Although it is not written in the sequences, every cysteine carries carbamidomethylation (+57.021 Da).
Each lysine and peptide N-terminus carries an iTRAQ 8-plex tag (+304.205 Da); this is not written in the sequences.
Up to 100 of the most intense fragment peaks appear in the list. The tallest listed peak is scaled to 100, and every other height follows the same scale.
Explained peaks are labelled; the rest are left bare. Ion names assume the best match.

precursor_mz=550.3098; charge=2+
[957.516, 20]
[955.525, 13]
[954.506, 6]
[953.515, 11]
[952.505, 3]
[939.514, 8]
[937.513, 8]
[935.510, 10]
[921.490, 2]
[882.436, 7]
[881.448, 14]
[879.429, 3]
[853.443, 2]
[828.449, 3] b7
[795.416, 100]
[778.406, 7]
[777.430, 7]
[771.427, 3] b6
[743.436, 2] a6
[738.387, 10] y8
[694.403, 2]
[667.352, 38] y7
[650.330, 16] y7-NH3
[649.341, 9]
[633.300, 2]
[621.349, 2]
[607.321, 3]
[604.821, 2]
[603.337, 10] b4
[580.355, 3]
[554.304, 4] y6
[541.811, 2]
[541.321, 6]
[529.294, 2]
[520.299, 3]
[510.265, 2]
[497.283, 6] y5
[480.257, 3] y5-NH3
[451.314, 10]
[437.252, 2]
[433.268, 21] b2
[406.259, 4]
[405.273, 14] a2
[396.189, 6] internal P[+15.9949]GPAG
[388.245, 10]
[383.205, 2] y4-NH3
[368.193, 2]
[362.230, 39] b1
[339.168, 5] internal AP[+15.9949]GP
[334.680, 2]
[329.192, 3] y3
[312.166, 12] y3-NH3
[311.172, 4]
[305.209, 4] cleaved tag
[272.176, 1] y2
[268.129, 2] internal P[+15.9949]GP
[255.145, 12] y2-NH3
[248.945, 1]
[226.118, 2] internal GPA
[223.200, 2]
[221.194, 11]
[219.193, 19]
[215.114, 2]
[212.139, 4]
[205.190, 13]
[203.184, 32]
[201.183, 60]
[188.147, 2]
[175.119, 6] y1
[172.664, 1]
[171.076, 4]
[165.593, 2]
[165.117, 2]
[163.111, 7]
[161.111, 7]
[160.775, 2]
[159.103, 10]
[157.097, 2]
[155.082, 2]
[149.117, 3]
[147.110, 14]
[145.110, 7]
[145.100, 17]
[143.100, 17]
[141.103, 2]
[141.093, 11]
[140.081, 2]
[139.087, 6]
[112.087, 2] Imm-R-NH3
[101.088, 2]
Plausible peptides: {"GAP[+15.9949]GPAGPR": "fairly confident"}
Modified residues: oxidation on P3; Precursor mass error: -3.5 ppm; Share of listed intensity explained: 29%; Cleavages seen: 7 of 8; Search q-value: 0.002; Neutral mass: 1098.605 Da; Residues the ladder does not order: P5-A6

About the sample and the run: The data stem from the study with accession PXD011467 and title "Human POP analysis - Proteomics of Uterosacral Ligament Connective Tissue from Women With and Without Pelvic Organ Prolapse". Derived from Homo sapiens. Sample details: material: uterosacral ligament connective tissue. The protein sample was treated with trypsin for digestion. MS instrument: Q Exactive.